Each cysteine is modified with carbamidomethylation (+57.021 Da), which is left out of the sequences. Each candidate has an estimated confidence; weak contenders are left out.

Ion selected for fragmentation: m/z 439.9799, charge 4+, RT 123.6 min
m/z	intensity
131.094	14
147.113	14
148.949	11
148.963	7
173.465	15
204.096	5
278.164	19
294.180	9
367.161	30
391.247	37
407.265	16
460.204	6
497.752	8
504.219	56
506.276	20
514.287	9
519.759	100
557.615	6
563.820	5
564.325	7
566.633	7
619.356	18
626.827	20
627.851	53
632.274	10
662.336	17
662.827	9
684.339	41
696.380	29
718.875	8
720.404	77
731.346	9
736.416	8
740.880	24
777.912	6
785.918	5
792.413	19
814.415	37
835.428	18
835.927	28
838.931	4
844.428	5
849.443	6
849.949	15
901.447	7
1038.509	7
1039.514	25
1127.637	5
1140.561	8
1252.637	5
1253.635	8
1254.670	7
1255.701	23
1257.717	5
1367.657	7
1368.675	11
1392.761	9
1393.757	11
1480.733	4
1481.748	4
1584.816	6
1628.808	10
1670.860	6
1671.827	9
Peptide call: ADYHQVLGHTLDIFK
Confidence: 99%
Mods: none
Formula: C81H121N21O23
Error: -2.2 ppm
Intensity explained: 77%
Bonds covered: 14 of 14
From protein: DNA topoisomerase 3-beta-1 (Top3b, Q9Z321)
Residues: 576-590
Order not shown by the fragments: none
Fragment assignments:
z1	131.094
y1	147.113
c2	204.096
z2	278.164
y2	294.180
c3	367.161
z3	391.247
y3	407.265
c4	504.219
z4	506.276
z9^2	514.287
c9^2	519.759
z10^2	563.820
z10^2 13C	564.325
z5	619.356
c11^2	626.827
z11^2	627.851
c5	632.274
c12^2	684.339
z12^2	696.380
z6	720.404
c6	731.346
c13^2	740.880
z13^2	777.912
c14^2	814.415
z14^2	835.428
z14^2 13C	835.927
c7	844.428
c8	901.447
c9	1038.509
z10+H	1127.637
c11	1252.637
c11 13C	1253.635
z11+H	1255.701
c12	1367.657
z12+H	1392.761
z12+H 13C	1393.757
z14+H	1670.860

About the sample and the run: The sample derives from Mus musculus. Sample details: run type: fraction series; strain: C57BL/6; material: hippocampus; extract: synaptosome fraction; treatment: DSSO cross-linking; fraction: SCX fraction 19. Proteolytic enzyme: trypsin. Precursors were fragmented using ETD; instrument: LTQ Orbitrap Elite.